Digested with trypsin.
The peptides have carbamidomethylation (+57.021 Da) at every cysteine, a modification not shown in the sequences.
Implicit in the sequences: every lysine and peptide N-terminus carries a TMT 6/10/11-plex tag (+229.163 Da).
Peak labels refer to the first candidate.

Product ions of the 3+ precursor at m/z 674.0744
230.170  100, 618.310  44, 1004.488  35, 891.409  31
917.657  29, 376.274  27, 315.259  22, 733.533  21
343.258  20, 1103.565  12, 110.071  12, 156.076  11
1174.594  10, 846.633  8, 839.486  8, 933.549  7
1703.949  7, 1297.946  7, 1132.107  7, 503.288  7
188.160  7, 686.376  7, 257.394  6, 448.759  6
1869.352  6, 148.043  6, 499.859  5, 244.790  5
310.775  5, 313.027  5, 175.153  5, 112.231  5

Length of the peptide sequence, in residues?
It has 12 residues.

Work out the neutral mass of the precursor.
(m/z − 1.00728) × 3 = 2019.201 Da.

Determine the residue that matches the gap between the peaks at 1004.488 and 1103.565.
Between the peaks lies a gap of 99.077, matching valine (V), for which the residue mass is 99.068.

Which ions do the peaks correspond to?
{"230.170": "whole tag", "315.259": "a1", "343.258": "b1", "376.274": "y1", "503.288": "b2", "618.310": "b3", "733.533": "y2", "839.486": "y11^2", "846.633": "y3", "891.409": "b6", "917.657": "y4", "1004.488": "b7", "1103.565": "b8", "1174.594": "b9"}

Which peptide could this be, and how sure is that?
1. LCDSGELVAIKK (0.99)

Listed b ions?
b1, b2, b3, b6, b7, b8 and b9.